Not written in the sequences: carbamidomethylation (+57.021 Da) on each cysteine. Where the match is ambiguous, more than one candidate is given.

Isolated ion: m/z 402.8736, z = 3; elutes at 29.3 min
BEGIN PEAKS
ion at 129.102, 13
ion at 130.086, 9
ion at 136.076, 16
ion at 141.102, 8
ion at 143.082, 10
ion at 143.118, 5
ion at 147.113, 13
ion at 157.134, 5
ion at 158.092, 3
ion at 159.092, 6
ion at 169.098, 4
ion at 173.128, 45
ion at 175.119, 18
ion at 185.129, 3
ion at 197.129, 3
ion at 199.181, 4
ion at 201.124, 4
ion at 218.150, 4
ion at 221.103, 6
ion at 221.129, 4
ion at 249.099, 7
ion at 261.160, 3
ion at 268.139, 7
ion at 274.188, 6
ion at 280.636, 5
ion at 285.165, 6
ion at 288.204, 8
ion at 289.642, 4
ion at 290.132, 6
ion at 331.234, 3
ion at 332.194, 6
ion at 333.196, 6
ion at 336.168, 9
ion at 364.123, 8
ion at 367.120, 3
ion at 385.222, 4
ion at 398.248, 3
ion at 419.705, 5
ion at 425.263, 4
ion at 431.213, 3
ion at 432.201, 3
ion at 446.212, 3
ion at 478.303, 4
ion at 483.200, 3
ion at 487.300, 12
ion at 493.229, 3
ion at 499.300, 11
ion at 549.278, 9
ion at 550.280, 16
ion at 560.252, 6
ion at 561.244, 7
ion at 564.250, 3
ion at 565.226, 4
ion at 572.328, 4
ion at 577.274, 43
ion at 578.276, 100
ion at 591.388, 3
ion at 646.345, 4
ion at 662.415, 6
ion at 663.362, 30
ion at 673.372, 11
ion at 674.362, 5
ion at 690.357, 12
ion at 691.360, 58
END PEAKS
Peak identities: y1-NH3 at 158.092, a2 at 173.128, y1 at 175.119, b2 at 201.124, y2 at 274.188, y9³⁺ at 336.168, y3-NH3 at 385.222, y7²⁺ at 419.705, y8-H2O²⁺ at 446.212, y4 at 499.300
Peptide: SIPASDLPQVR plus an aluminium ion in place of three protons (+23.958 Da), site not determined
Conf.: 0.55
Neutral mass: 1205.599 Da

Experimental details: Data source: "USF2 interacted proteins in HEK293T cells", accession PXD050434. This sample is of Homo sapiens origin. Proteins were subjected to digestion with trypsin. Spectra from Orbitrap Exploris 240, fragmentation method HCD.